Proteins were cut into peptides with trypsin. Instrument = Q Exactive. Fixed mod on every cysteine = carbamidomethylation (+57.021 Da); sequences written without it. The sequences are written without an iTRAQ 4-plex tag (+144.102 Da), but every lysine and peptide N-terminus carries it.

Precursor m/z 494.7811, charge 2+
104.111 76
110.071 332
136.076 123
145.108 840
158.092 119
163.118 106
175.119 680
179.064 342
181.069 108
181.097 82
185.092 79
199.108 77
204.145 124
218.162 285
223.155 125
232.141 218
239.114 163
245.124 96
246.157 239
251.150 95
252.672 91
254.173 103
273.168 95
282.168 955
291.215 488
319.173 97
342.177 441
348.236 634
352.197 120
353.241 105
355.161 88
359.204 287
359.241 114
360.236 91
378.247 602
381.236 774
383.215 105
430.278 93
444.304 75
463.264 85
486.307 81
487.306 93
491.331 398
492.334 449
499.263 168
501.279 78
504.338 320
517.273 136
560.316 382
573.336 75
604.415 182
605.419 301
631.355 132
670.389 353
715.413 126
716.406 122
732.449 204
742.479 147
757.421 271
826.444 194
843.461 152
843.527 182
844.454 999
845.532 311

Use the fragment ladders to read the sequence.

A neutral mass of 987.548 Da follows from the precursor at m/z 494.7811 with charge 2+.

y ladder as read from the C-terminus, with water plus a proton (19.018) as the base:
y1 175.119: +156.101 = R
y3 359.204: +184.085 = possibly P + S (order not shown)
y5 573.336: +214.132 = possibly L/I + T (order not shown)
y6 670.389: +97.053 = P
y7 757.421: +87.032 = S
Whole peptide (MH+) minus the last y ion: 231.13 = S with the terminal +144.10

b series (read from the N-terminus; start 1.007, a proton):
b1 232.141: +231.134 = S with the terminal +144.10
b2 319.173: +87.032 = S
b4 517.273: +198.100 = possibly P + T (order not shown)

From b 517.273, y 573.336 and the neutral mass: 101.05 = T
From b 517.273, y 359.204 and the neutral mass: 113.09 = L/I

Combined: SSPTL[184.085]R. These steps give only the mass of each gap. Any L could be I.

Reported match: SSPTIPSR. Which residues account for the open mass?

184.085 Da is PS, whose residues add up to 184.085.
The whole peptide comes to 987.547 Da, against 987.548 measured.

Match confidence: very strong, 99%
Ions assigned:
m/z 175.12: y1
m/z 359.20: y3
m/z 573.34: y5
m/z 670.39: y6
m/z 757.42: y7
m/z 232.14: b1
m/z 319.17: b2
m/z 517.27: b4
m/z 158.09: y1-NH3
m/z 245.12: y2-NH3
m/z 342.18: y3-NH3
m/z 499.26: b4-H2O
m/z 204.15: a1
m/z 145.11: intact tag